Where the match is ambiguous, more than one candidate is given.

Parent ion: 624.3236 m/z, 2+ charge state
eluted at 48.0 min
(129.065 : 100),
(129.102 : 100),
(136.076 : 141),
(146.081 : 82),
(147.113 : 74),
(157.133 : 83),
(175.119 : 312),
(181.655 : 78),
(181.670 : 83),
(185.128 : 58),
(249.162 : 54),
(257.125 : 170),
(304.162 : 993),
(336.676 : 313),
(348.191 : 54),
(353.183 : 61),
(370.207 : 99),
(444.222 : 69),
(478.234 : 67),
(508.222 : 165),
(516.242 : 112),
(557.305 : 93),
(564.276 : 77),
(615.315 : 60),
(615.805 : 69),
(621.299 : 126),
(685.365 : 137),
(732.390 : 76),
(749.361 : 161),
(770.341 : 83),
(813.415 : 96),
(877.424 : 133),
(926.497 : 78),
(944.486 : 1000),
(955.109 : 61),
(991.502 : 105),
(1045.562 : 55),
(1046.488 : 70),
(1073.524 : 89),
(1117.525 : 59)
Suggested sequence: LAYLDRPDER
Confidence in the match: very high, 99%
Modified residues: none
Elemental formula: C54H86N16O18
Theoretical neutral mass: 1246.6306 Da
Precursor mass error: +1.6 ppm
Bonds covered: 6 of 9
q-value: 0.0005
From protein: Glutamate synthase [NADPH] large chain (gltB, P96218)
Location: 790-799
Protein's organism: Mycobacterium tuberculosis
Neutral mass: 1246.633 Da
Explained peaks:
imm(Y): 136.076
a2: 157.133
y1: 175.119
b2: 185.128
y2: 304.162
y5++: 336.676
b3: 348.191
y4: 516.242
precursor-H2O++: 615.315
precursor-NH3++: 615.805
y6-NH3: 770.341
b8: 944.486
y8-NH3: 1046.488
b9: 1073.524
y9-NH3: 1117.525

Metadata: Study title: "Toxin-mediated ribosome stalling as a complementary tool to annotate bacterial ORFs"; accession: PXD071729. The origin of the sample is Mycobacterium tuberculosis H37Rv. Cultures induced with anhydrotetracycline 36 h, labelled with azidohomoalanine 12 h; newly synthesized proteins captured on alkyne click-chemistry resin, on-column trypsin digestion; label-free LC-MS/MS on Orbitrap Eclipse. Digestion of the proteins employed trypsin. What were the spectra measured on? Orbitrap Eclipse.